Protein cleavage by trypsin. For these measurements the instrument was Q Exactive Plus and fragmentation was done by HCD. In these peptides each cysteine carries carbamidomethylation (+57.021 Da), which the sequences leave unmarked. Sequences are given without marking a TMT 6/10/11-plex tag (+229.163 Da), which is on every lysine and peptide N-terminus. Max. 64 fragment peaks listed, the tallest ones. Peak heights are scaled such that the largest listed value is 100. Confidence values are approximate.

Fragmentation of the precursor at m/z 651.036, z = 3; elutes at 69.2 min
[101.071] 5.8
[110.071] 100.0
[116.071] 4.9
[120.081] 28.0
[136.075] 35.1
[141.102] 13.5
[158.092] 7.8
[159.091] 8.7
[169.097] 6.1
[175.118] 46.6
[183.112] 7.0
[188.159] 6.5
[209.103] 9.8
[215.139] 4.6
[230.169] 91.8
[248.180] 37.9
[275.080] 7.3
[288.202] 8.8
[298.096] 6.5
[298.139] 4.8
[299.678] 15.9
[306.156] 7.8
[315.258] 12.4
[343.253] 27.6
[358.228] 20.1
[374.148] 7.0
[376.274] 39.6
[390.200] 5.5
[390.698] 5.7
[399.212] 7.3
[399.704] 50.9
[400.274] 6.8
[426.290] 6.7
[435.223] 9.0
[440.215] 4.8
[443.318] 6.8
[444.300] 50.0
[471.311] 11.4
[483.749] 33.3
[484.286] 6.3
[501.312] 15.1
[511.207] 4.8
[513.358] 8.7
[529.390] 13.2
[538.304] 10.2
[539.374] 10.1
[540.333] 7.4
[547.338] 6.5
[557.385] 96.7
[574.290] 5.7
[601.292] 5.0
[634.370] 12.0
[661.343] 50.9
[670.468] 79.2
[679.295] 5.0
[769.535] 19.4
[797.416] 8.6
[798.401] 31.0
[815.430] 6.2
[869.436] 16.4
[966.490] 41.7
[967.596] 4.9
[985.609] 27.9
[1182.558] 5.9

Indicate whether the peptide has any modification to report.
None to report.

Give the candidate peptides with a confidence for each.
LTIIVTDPAHCNVLR
Confidence: almost certain

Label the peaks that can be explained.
{"110.071": "immonium H", "141.102": "internal-PA-CO", "158.092": "y1-NH3", "169.097": "internal-PA", "175.118": "y1", "209.103": "internal-AH", "215.139": "internal-TI", "230.169": "cleaved tag", "275.080": "internal-CN", "288.202": "y2", "298.096": "internal-HC", "306.156": "internal-PAH", "315.258": "a1", "343.253": "b1", "374.148": "internal-CNV", "399.704": "y6²⁺", "426.290": "b2-H2O", "435.223": "y7²⁺", "444.300": "b2", "483.749": "y8²⁺", "484.286": "y4-NH3", "501.312": "y4", "511.207": "internal-HCNV", "529.390": "a3", "539.374": "b3-H2O", "557.385": "b3", "661.343": "y5", "670.468": "b4", "679.295": "internal-PAHCNV", "769.535": "b5", "798.401": "y6", "869.436": "y7", "966.490": "y8", "967.596": "b7-H2O", "985.609": "b7", "1182.558": "y10"}

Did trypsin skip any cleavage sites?
None were missed.

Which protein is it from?
Ribonuclease P protein subunit p30 (Rpp30, O88796), residues 77 to 91.

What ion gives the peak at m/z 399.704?
The ion observed at m/z 399.704 is y6²⁺. It represents the last 6 residues (HCNVLR), charge 2+.

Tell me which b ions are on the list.
b1, b2, b3, b4, b5 and b7.